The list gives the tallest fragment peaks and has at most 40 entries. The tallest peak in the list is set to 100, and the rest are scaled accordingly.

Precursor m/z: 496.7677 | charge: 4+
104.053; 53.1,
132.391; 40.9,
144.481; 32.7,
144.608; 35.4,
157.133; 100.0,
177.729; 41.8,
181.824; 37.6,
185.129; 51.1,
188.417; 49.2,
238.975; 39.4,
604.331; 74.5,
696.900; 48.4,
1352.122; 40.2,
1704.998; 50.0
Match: ALMEFGKPFGTQNFLKR
Reliability: tentative
Other candidates: none found
Precursor neutral mass: 1983.042 Da
Assignments: 604.331 [y_10^2]; 696.900 [y_12^2]; 185.129 [b_2]; 157.133 [a_2]; 104.053 [immonium M]

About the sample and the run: Sample origin: Eubacterium maltosivorans. Eubacterium maltosivorans, a human gut bacterium, was grown on different quaternary amines (carnitine, choline, betaine) and a further condition to identify proteins such as trimethylamine methyltransferases and bacterial microcompartment proteins involved in their degradation. Each condition was done in two biological replicates and analysed by shotgun proteomics. Digestion protease: trypsin. Fragmentation: HCD; instrument: Orbitrap Exploris 480.